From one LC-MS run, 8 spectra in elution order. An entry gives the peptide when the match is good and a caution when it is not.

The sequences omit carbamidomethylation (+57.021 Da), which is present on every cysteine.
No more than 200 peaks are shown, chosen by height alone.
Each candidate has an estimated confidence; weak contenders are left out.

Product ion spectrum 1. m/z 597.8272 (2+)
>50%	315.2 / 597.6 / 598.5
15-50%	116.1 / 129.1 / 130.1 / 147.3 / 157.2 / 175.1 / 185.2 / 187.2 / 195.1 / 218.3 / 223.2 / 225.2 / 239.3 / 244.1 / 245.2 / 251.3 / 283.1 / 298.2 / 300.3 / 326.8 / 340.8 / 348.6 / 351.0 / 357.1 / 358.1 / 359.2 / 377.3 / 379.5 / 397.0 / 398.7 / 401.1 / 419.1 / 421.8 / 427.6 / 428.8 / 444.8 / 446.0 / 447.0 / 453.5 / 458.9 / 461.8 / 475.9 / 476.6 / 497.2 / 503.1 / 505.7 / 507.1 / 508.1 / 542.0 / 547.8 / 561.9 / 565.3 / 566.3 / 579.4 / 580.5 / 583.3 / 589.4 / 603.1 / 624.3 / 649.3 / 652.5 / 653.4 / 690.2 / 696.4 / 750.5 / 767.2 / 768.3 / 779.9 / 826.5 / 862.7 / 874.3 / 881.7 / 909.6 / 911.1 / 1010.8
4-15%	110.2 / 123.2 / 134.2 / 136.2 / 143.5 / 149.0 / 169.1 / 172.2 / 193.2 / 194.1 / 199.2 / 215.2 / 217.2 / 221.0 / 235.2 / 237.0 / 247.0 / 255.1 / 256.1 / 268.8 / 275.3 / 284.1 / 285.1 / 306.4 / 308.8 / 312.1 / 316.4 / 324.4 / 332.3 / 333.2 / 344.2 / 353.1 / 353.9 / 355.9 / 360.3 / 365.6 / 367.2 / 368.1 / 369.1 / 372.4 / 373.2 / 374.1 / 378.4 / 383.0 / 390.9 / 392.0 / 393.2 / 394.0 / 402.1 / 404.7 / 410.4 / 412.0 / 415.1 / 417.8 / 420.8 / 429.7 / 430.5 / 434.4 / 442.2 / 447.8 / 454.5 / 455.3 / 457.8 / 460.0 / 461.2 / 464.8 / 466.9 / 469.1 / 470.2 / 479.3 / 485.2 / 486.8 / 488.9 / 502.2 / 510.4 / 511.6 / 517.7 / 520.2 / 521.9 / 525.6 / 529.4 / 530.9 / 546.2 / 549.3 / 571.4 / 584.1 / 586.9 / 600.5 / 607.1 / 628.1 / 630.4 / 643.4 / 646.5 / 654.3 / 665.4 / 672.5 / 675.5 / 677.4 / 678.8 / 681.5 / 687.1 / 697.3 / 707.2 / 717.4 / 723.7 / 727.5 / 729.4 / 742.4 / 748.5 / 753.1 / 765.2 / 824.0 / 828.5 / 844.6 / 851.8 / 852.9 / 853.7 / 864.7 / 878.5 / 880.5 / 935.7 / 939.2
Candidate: LATQ[Deamidated]QSHIPAK 80%; else LATQQ[Deamidated]SHIPAK 20%
Measured neutral mass: 1193.640 Da
Peak identities under the best match: y1 = 147.3, y2 = 218.3, y3 = 315.2, y5 = 565.3, y6 = 652.5, y8 = 909.6, b2 = 185.2, b6 = 630.4, b8 = 880.5, y1-H2O = 129.1, a2 = 157.2, Imm-H = 110.2

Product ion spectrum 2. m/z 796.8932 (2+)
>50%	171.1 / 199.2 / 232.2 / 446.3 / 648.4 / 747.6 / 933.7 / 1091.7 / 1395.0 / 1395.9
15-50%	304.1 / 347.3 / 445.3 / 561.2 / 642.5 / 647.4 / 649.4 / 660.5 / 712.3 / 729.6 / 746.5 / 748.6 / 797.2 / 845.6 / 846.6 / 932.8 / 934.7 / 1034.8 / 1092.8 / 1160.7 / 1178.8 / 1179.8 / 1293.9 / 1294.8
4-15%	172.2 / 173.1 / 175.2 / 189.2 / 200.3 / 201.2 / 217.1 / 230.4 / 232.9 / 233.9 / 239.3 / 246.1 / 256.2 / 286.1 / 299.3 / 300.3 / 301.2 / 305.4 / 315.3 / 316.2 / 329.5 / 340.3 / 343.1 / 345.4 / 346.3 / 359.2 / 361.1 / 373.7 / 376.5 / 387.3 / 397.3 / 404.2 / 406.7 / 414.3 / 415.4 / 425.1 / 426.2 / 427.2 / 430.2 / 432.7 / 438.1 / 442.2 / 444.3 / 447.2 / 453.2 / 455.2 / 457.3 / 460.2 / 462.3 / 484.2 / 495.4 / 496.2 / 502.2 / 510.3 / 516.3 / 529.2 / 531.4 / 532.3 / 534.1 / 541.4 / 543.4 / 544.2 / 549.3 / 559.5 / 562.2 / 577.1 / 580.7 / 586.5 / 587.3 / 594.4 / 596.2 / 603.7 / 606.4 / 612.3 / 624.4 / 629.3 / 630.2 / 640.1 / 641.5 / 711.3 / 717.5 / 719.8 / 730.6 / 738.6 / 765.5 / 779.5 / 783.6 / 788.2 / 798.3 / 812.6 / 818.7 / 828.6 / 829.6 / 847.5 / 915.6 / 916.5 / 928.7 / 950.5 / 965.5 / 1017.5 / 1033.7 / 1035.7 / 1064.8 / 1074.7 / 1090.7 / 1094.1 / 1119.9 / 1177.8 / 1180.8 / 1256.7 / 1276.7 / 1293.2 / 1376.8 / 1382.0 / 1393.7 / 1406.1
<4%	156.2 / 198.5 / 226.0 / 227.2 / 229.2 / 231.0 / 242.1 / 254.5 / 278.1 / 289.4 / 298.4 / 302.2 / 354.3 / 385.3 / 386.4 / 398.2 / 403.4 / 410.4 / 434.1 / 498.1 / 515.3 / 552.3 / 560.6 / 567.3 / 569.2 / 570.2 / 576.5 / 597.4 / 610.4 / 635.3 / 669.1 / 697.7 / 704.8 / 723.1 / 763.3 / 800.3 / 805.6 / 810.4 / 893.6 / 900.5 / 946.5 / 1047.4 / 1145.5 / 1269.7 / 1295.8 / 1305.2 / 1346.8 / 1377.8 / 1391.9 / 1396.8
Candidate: VVTDSGTSVVSDVN[Deamidated]GR 95%
Formula: C64H109N19O28
Monoisotopic mass: 1591.7689 Da
Protein: DNA-directed RNA polymerase subunit beta (rpoB, Q9RVV9)
Protein's organism: Deinococcus radiodurans
Measured neutral mass: 1591.772 Da
Stretches of unproven order: none
Peak identities: y1 = 175.2, y2 = 232.2, y3 = 347.3, y4 = 446.3, y5 = 561.2, y6 = 648.4, y8 = 846.6, y9 = 933.7, y10 = 1034.8, y11 = 1091.7, y12 = 1178.8, y13 = 1293.9, y13^2 = 647.4, y14 = 1395.0, b2 = 199.2, b3 = 300.3, b6 = 559.5, b7 = 660.5, y9-H2O = 915.6, y12-H2O = 1160.7, y13-NH3 = 1276.7, y14-H2O = 1376.8, b4-H2O = 397.3, b6-H2O = 541.4, b7-H2O = 642.5, a2 = 171.1, a4 = 387.3, a6 = 531.4, b8-H2O or y7-H2O = 729.6, y7 or b8 = 747.6, b9-H2O or y8-H2O = 828.6, p-H2O^2 = 788.2, b4-H2O 13C = 398.2, y4 13C = 447.2, y6 13C = 649.4, y8 13C = 847.5, y9 13C = 934.7, y10 13C = 1035.7, y11 13C = 1092.8, y12 13C = 1179.8, y13 13C = 1294.8, y14 13C = 1395.9

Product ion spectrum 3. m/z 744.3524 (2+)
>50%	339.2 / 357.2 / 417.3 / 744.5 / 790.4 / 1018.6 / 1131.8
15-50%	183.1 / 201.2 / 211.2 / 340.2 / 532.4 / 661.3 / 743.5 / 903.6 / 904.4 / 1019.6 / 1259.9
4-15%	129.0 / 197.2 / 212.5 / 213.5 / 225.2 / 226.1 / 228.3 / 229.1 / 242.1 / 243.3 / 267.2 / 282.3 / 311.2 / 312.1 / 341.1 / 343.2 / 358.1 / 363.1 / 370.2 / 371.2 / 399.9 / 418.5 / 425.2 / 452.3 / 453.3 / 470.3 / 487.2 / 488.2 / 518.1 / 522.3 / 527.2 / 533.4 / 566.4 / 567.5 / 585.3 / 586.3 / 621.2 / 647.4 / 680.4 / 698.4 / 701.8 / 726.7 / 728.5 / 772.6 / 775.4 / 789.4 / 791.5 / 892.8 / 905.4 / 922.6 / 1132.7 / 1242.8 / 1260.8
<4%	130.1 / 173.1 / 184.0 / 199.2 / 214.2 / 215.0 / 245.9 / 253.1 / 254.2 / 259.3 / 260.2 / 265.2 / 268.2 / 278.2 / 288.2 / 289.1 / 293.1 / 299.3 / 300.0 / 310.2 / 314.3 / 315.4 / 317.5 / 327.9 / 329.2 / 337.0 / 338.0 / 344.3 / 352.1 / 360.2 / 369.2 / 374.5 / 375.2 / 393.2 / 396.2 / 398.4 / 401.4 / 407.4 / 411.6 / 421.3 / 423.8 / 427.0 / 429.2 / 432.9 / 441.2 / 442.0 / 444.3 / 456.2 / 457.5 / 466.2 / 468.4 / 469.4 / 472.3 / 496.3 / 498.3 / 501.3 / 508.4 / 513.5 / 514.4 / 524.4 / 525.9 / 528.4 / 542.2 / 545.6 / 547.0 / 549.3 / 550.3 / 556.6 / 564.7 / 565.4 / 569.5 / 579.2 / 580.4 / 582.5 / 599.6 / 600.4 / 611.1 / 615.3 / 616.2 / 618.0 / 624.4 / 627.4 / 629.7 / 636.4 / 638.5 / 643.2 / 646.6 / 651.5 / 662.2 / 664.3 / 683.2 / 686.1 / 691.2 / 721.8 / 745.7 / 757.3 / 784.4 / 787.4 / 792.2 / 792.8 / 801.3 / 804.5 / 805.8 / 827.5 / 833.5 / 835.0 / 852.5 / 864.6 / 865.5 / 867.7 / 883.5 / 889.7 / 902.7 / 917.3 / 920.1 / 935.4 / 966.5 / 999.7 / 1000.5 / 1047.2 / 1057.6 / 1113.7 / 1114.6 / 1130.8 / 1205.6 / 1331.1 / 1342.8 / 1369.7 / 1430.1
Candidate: EVQLDIEEN[Deamidated]GGQR 99%
Formula: C60H98N18O26
Monoisotopic mass: 1486.6900 Da
Protein: YbjN domain-containing protein (DR_1245, Q9RUY5)
Protein's organism: Deinococcus radiodurans
Measured neutral mass: 1486.690 Da
Stretches of unproven order: E1-V2, G10-R13
Peak identities: y4 = 417.3, y5 = 532.4, y6 = 661.3, y7 = 790.4, y8 = 903.6, y9 = 1018.6, y10 = 1131.8, y11 = 1259.9, b2 = 229.1, b3 = 357.2, b4 = 470.3, b5 = 585.3, b6 = 698.4, b7 = 827.5, b2-H2O = 211.2, b3-H2O = 339.2, b5-H2O = 567.5, a2 = 201.2, b4-H2O or y8^2 = 452.3, b3 13C = 358.1, y4 13C = 418.5, y5 13C = 533.4, y6 13C = 662.2, y7 13C = 791.5, y8 13C = 904.4, y9 13C = 1019.6, y10 13C = 1132.7, y11 13C = 1260.8

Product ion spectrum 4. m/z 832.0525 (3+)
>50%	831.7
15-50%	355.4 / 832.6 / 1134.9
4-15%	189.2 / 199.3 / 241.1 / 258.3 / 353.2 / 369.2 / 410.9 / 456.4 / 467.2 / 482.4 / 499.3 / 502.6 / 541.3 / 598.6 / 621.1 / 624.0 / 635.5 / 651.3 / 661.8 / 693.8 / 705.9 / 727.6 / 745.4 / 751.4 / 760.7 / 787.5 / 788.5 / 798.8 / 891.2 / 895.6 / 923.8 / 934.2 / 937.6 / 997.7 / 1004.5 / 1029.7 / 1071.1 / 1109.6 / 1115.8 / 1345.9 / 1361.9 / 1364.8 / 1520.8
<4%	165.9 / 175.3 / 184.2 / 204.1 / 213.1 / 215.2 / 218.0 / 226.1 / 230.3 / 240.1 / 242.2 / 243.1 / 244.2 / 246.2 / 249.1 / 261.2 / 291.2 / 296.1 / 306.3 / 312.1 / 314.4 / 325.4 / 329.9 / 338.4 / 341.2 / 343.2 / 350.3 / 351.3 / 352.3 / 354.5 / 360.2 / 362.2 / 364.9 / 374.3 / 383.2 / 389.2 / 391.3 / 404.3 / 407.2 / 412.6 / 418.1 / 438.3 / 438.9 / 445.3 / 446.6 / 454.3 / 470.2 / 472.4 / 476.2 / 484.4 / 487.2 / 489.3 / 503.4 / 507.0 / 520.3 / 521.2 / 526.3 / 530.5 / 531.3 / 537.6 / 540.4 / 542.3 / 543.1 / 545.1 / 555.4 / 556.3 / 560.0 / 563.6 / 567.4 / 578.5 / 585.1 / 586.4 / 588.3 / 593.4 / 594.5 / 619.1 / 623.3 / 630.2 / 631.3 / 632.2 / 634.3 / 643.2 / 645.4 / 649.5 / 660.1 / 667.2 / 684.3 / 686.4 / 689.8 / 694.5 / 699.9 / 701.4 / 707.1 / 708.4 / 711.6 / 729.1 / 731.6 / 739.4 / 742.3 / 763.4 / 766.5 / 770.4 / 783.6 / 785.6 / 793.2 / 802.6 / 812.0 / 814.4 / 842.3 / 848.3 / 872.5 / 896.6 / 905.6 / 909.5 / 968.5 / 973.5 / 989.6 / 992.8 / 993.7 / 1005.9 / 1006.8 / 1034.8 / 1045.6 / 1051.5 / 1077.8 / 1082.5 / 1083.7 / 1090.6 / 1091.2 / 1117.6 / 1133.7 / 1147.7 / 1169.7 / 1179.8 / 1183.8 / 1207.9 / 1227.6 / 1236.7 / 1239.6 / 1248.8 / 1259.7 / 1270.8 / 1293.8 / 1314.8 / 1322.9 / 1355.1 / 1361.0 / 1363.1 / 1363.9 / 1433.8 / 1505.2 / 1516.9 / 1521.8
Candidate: ILQEQMETSADNEDTGLEDAKR via the M+1 peak 35%
Measured neutral mass: 2493.136 Da (M+1 peak)
Peak identities: y3 = 374.3, y4 = 489.3, y9 = 1004.5, y10 = 1133.7, y14 = 1520.8, b3 = 355.4, b4 = 484.4, b8 = 973.5, b13^2 = 745.4, b4-NH3 = 467.2, y14 13C = 1521.8

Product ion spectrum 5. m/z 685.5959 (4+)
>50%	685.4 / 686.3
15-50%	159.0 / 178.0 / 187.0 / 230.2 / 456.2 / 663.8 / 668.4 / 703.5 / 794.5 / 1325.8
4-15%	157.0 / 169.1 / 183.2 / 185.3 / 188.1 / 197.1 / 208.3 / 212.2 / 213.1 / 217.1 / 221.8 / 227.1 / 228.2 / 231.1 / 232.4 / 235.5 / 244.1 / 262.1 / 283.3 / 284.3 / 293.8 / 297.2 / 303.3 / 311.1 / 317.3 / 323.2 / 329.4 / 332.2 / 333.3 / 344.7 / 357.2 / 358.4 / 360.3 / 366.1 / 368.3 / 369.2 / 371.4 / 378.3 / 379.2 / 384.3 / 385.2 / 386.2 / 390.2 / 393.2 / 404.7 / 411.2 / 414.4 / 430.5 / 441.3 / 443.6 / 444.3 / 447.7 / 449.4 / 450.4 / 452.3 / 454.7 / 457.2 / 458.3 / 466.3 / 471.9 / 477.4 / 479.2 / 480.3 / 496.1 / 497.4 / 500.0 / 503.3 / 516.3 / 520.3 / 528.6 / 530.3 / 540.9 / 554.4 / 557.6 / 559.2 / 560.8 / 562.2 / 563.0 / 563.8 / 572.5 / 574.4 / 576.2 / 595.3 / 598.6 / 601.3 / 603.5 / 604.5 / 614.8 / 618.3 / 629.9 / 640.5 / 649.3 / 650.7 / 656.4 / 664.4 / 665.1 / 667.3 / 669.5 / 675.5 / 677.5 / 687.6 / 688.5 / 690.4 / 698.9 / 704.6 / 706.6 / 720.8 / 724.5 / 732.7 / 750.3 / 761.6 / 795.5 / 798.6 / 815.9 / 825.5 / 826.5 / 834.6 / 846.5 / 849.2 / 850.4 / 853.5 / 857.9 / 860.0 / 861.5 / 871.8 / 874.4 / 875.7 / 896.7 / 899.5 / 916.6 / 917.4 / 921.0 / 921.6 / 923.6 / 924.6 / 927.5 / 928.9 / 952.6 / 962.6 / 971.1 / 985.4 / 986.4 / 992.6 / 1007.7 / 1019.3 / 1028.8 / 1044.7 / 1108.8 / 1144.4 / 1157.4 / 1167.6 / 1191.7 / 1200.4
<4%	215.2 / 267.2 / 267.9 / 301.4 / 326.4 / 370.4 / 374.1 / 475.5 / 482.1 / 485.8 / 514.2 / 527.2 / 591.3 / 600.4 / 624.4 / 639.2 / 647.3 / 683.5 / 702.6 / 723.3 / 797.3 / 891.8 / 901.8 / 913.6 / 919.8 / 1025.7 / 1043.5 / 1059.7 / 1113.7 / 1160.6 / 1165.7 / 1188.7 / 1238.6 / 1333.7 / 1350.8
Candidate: KNM[Oxidation]ITVPVEN[Deamidated]GTIPHEIVGENSTSR 85%
Formula: C115H191N33O42S
Monoisotopic mass: 2738.3545 Da
Protein: Small ribosomal subunit protein uS5 (rpsE, Q9RSL1)
Protein's organism: Deinococcus radiodurans
Measured neutral mass: 2738.354 Da
Stretches of unproven order: K1-M3, T5-V6, P7-V8, E9-I13, P14-E16, I17-V18, G19-T23, S24-R25
Peak identities: y2 = 262.1, y7 = 750.3, y9 = 962.6, y12 = 1325.8, y12^2 = 663.8, y17^2 = 921.0, y19^2 = 1019.3, b3 = 390.2, b4 = 503.3, b6 = 703.5, b8 = 899.5, a2 = 215.2, b6 13C = 704.6

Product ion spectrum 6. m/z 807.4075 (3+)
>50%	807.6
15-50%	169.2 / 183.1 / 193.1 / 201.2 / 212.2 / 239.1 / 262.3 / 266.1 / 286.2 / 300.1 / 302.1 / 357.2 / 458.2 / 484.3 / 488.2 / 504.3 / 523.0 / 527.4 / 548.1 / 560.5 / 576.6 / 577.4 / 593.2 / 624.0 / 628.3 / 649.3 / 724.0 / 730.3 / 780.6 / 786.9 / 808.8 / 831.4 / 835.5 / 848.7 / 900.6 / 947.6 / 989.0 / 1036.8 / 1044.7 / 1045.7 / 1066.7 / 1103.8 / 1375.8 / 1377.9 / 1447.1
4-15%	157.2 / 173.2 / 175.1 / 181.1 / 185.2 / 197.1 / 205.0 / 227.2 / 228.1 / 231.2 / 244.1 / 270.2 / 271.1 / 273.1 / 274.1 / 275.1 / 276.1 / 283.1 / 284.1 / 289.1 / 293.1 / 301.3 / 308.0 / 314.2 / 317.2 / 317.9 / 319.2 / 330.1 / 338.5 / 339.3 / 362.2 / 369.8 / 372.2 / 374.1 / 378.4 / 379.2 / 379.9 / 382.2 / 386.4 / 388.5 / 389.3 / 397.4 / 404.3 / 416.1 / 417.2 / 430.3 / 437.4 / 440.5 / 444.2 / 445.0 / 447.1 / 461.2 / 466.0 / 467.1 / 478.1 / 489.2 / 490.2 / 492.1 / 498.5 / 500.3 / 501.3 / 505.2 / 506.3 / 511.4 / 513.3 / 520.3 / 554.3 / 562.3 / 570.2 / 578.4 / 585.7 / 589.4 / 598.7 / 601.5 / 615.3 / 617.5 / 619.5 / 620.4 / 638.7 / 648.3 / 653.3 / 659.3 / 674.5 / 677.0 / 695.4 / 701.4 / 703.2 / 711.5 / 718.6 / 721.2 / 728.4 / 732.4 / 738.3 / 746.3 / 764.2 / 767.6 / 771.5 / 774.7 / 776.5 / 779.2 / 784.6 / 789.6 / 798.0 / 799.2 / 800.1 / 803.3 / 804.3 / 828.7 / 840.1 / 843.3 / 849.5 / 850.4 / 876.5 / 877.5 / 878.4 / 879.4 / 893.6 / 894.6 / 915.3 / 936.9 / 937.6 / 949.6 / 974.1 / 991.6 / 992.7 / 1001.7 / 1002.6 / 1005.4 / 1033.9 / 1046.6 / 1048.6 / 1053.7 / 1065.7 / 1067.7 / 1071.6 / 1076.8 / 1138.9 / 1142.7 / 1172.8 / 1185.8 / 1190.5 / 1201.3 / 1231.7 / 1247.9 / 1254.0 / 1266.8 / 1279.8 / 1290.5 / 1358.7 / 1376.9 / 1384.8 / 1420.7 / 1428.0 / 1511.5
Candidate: GDILVHAEGPNSGQPVTVADLSDK via the M+1 peak 95%
Formula: C103H167N29O38
Monoisotopic mass: 2418.2027 Da
Protein: Cytochrome complex iron-sulfur subunit, putative (DR_0435, Q9RX80)
Protein's organism: Deinococcus radiodurans
Measured neutral mass: 2419.201 Da (M+1 peak)
Stretches of unproven order: G1-D2, L4-V5, H6-E8, G9-N11, S12-G13, V16-A19, D20-S22, D23-K24
Peak identities: y2 = 262.3, y5 = 577.4, y9 = 947.6, y10 = 1044.7, y10^2 = 523.0, y11 = 1172.8, y13^2 = 659.3, b2 = 173.2, b3 = 286.2, b5 = 498.5, b8 = 835.5, b11 = 1103.8, b14 = 1375.8, b6-H2O = 617.5, y17-H2O^2 or y8 = 848.7, y5 13C = 578.4, b14 13C = 1376.9

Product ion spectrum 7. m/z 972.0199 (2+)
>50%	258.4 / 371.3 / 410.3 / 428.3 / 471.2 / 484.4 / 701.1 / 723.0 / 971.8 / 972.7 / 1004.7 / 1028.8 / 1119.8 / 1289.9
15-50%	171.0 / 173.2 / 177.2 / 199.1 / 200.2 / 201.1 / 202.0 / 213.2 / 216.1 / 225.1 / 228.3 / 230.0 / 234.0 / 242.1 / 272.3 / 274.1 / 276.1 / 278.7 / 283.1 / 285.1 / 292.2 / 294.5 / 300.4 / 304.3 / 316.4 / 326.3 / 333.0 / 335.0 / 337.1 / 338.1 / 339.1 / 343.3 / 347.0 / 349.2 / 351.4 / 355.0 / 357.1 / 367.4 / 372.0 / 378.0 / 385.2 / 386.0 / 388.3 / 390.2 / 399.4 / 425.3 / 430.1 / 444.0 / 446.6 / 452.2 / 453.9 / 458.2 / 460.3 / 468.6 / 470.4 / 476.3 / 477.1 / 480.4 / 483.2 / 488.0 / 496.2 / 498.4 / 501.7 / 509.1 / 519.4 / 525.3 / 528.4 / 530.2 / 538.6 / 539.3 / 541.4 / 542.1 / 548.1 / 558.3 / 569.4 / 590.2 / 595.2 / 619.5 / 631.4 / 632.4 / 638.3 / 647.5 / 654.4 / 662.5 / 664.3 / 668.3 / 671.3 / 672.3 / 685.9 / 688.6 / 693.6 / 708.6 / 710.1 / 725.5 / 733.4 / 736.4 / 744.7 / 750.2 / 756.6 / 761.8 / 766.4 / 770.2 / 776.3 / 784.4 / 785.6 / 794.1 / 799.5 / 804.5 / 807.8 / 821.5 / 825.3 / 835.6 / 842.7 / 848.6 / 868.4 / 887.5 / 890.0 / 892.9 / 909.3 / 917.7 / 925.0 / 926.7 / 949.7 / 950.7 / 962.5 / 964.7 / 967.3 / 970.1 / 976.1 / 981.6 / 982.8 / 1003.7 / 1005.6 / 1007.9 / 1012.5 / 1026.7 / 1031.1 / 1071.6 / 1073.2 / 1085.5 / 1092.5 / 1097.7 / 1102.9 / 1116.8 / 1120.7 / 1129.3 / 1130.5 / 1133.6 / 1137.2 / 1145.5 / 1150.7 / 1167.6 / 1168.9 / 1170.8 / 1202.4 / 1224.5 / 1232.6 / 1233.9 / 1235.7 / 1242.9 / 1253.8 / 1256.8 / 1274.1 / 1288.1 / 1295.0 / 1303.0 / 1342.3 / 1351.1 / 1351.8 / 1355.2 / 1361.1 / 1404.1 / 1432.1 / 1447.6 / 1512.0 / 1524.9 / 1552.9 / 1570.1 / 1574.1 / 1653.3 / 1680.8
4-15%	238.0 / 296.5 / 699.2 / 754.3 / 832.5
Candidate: AADIIGIGIN[Deamidated]GVDAVSELSK 90%
Formula: C84H143N21O31
Monoisotopic mass: 1942.0259 Da
Measured neutral mass: 1942.025 Da
Stretches of unproven order: A1-D3, G11-V12, V15-S16, E17-K20
Peak identities: y4 = 476.3, y6 = 662.5, y7 = 733.4, y8 = 848.6, y10 = 1004.7, y11 = 1119.8, y12 = 1232.6, y13 = 1289.9, b3 = 258.4, b4 = 371.3, b5 = 484.4, b6 = 541.4, b7 = 654.4, b8-H2O = 693.6, y10 13C = 1005.6, y11 13C = 1120.7

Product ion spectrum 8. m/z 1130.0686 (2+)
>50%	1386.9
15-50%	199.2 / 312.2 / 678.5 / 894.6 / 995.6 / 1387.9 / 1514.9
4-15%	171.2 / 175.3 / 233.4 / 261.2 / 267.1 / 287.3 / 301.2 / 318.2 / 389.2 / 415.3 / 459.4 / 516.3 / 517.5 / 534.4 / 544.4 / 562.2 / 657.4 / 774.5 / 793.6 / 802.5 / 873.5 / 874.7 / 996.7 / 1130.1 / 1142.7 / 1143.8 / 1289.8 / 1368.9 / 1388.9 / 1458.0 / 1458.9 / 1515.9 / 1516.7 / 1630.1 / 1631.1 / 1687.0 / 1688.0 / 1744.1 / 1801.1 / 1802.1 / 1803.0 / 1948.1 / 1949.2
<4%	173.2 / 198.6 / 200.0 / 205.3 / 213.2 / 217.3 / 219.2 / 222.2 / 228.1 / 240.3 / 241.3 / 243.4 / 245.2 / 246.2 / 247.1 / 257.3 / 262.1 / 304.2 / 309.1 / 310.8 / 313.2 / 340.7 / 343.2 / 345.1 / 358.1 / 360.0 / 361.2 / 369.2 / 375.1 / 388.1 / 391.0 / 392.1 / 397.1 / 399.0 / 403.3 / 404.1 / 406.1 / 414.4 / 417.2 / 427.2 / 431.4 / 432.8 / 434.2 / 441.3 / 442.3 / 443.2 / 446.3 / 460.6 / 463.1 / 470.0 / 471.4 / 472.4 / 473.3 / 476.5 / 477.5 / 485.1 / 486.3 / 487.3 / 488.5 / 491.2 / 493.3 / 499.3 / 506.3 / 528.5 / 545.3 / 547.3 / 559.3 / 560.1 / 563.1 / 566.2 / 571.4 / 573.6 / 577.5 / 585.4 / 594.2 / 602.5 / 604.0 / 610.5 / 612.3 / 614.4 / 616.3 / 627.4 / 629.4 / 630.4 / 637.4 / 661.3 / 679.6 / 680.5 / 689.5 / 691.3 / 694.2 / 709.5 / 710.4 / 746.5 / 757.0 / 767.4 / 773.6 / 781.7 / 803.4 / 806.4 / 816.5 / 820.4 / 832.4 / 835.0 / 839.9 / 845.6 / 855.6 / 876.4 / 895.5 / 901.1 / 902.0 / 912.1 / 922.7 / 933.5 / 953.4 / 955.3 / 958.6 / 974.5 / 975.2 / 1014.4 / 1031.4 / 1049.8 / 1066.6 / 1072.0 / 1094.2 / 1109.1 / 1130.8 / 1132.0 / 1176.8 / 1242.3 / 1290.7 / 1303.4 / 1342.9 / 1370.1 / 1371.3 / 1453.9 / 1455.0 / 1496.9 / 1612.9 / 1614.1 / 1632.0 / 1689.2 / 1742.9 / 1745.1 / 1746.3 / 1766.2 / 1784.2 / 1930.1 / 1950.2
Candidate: VVIFGGGN[Deamidated]GAPFFTTDTTSTLR 98%
Formula: C102H155N25O33
Monoisotopic mass: 2258.1219 Da
Protein: Uridylate kinase (pyrH, Q9RU81)
Protein's organism: Deinococcus radiodurans
Measured neutral mass: 2258.123 Da
Stretches of unproven order: S19-L21
Peak identities: y1 = 175.3, y4 = 476.5, y5 = 577.5, y6 = 678.5, y7 = 793.6, y8 = 894.6, y9 = 995.6, y10 = 1142.7, y11 = 1289.8, y12 = 1386.9, y13 = 1458.0, y14 = 1514.9, y15 = 1630.1, y16 = 1687.0, y17 = 1744.1, y18 = 1801.1, y19 = 1948.1, b2 = 199.2, b3 = 312.2, b7 = 630.4, b9 = 802.5, b10 = 873.5, y12-H2O = 1368.9, y14-H2O = 1496.9, y15-NH3 = 1612.9, a2 = 171.2, a4 = 431.4, a7 = 602.5, a9 = 774.5, a10 = 845.6, y6 13C = 679.6, b9 13C = 803.4, y8 13C = 895.5, y9 13C = 996.7, y10 13C = 1143.8, y11 13C = 1290.7, y12-H2O 13C = 1370.1, y12 13C = 1387.9, y13 13C = 1458.9, y14 13C = 1515.9, y15-NH3 13C = 1614.1, y15 13C = 1631.1, y17 13C = 1745.1, y18 13C = 1802.1, y19 13C = 1949.2

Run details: Proteolytic enzyme: trypsin. Fragment ions were generated by HCD. Expect fragment mass errors of up to 0.5 m/z.